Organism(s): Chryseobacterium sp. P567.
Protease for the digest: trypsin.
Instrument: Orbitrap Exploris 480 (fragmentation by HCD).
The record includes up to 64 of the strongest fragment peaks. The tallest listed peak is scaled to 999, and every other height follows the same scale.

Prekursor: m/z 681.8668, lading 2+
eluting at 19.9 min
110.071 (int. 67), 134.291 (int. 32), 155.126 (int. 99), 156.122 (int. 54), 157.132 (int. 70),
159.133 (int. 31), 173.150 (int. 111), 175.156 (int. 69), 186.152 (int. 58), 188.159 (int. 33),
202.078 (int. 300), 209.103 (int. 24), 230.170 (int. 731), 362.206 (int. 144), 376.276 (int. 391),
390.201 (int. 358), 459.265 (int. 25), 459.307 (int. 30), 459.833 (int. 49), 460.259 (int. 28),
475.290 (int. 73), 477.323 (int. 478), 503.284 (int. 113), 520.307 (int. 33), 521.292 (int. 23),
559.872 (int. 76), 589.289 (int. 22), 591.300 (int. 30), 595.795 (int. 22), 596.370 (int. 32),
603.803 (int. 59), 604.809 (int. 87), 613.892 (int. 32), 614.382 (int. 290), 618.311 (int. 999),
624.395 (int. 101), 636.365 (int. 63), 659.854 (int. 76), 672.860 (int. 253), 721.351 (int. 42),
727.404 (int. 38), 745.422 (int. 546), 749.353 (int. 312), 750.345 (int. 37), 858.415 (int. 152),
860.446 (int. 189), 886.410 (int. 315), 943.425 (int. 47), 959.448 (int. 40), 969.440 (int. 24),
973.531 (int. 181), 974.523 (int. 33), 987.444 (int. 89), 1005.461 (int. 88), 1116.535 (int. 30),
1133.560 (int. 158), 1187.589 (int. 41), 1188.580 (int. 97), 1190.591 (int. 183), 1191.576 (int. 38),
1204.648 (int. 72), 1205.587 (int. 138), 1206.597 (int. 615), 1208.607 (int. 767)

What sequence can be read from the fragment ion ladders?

At charge 2+, a precursor m/z of 681.8668 gives a neutral mass of 1361.719 Da.

y ladder, read from the C-terminal end, beginning with water plus a proton (19.018):
y1 376.276: +357.258 = K(+229.16)
y2 477.323: +101.047 = T
y3 614.382: +137.059 = H
y4 745.422: +131.040 = M
y5 860.446: +115.024 = D
y6 973.531: +113.085 = L/I
Subtracting the last y ion from MH+: 389.20 = C(+57.02) with the terminal +229.16

b ladder (N-terminus first), start = proton (1.007):
b1 390.201: +389.194 = C(+57.02) with the terminal +229.16
b2 503.284: +113.083 = L/I
b3 618.311: +115.027 = D
b4 749.353: +131.042 = M
b5 886.410: +137.057 = H
Whole peptide (MH+, less water) minus the last b ion: 458.31 = a gap that fits K(+229.16) + T (order open)

Matched peptide: [+229.1629]-C[+57.0215]LDMHTK[+229.1629]. Calculated mass: 1361.720 Da. The ladders do not distinguish L from I.

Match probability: 0.99
Peak annotations: 110.071 (imm(H)), 230.170 (cleaved tag), 362.206 (a1), 376.276 (y1), 390.201 (b1), 459.307 (y2-H2O), 475.290 (a2), 477.323 (y2), 503.284 (b2), 596.370 (y3-H2O), 614.382 (y3), 618.311 (b3), 672.860 (precursor-H2O++), 745.422 (y4), 749.353 (b4), 858.415 (a5), 860.446 (y5), 886.410 (b5), 969.440 (b6-H2O), 973.531 (y6)